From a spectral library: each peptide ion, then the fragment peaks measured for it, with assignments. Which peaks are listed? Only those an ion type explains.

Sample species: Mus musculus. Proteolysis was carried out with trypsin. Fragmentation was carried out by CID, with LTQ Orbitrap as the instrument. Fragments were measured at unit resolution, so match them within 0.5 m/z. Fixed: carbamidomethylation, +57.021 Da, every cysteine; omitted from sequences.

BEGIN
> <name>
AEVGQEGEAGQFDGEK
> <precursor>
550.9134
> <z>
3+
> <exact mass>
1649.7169
mz 300.27 intensity 20 b(3)
mz 362.44 intensity 17 y(6)^2
mz 426.49 intensity 62 y(8)^2
mz 436.48 intensity 75 b(9)^2
mz 448.33 intensity 31 y(4)
mz 465.06 intensity 47 b(10)^2
mz 485.37 intensity 53 b(5)
mz 519.55 intensity 88 y(10)^2
mz 583.80 intensity 16 y(11)^2
mz 595.37 intensity 95 y(5)
mz 596.42 intensity 39 y(5) iso1
mz 614.37 intensity 33 b(6)
mz 671.36 intensity 20 b(7)
mz 676.66 intensity 46 y(13)^2
mz 688.70 intensity 17 b(14)^2
mz 723.47 intensity 41 y(6)
mz 725.86 intensity 36 y(14)^2
mz 780.49 intensity 100 y(7)
mz 781.47 intensity 41 y(7) iso1
mz 800.43 intensity 73 b(8)
mz 801.43 intensity 30 b(8) iso1
mz 851.55 intensity 17 y(8)
mz 871.55 intensity 41 b(9)
mz 872.50 intensity 20 b(9) iso1
END
Certainty: 99%